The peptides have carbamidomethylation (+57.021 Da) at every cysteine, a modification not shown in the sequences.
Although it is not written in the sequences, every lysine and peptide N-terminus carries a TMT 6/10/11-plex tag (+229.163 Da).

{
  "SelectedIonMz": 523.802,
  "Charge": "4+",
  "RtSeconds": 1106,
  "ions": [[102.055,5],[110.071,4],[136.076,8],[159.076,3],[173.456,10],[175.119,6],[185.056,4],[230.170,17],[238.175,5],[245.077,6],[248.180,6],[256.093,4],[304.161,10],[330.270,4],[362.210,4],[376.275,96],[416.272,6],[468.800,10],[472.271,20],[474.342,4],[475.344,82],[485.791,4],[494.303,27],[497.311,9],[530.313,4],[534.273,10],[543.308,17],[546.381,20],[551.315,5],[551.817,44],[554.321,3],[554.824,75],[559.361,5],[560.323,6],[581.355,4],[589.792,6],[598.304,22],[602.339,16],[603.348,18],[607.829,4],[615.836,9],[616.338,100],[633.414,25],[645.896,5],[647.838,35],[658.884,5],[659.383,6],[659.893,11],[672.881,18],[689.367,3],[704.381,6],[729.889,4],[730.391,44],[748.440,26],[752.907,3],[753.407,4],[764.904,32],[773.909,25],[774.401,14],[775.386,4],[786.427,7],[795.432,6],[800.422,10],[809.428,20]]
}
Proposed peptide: AGNASKDEIDSAVK - firm
PTMs: only the fixed ones
Elemental formula: C81[13C]12H157N20[15N]3O30
Calculated mass: 2091.1780 Da
Explained intensity: 65%
Backbone bonds with an ion: 10 of 13
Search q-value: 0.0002
Protein match: Tryptophan--tRNA ligase, cytoplasmic (WARS1, P23381)
Location: 28-41
Neutral mass: 2091.179 Da
Residues whose order the peaks leave open: A1-N3, S5-K6
Interpreted peaks:
y1 +K 376.28
y2 +V 475.34
y2^2+ 238.18
y3 +A 546.38
y4 +S 633.41
y5 +D 748.44
b3 +AGN 472.27
b4 +A 543.31
b6^2+ +SK 494.30
b7^2+ +D 551.82
b8^2+ +E 616.34
b9^2+ +I 672.88
b10^2+ +D 730.39
b11^2+ +S 773.91
b12^2+ +A 809.43
b6-NH3^2+ 485.79
b8-NH3^2+ 607.83
b11-H2O^2+ 764.90
b12-H2O^2+ 800.42
internal AS 159.08
internal DE 245.08
internal SKD 560.32
internal KDE 602.34
internal SKDE 689.37
Imm-E 102.06
cleaved tag 230.17

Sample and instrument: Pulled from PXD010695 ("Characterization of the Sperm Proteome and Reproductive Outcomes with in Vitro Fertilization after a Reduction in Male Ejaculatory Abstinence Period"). The sample derives from Homo sapiens. Conditions of this sample: material: sperm from semen; clinical group: normal. The proteins had been digested by trypsin. Measured on Orbitrap Fusion (HCD).